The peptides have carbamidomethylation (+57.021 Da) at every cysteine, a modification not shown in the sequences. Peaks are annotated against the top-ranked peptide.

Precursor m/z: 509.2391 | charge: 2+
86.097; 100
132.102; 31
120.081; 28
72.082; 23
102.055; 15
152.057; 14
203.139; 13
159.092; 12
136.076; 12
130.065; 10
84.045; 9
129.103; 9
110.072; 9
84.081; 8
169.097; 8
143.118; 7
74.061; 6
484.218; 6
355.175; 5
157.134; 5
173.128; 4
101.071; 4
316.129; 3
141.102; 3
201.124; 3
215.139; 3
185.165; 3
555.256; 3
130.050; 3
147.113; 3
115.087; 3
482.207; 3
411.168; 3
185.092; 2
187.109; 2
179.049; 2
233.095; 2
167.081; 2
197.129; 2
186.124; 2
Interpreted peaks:
y1	132.102
y2	203.139
b4-H2O	411.168
b5-H2O	482.207
a1	102.055
a2	233.095
internal AP-CO	141.102
internal AP	169.097
internal WE	316.129
internal PAW	355.175
internal PAWE	484.218
internal PAWEA	555.256
immonium E-H2O	84.045
immonium L/I	86.097
immonium W	159.092
Assignment: EMAPAWEAL
How sure: 25%
Next best: none close
Neutral mass: 1016.464 Da

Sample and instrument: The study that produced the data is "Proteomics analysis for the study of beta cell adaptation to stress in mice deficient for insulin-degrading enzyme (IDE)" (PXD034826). Organism: Mus musculus. Sample details: strain: NOD; material: pancreatic islets. The proteins underwent trypsin digestion. Spectra were acquired on timsTOF. Multiply charged fragments may be listed at their singly charged m/z, since the data were charge-deconvoluted.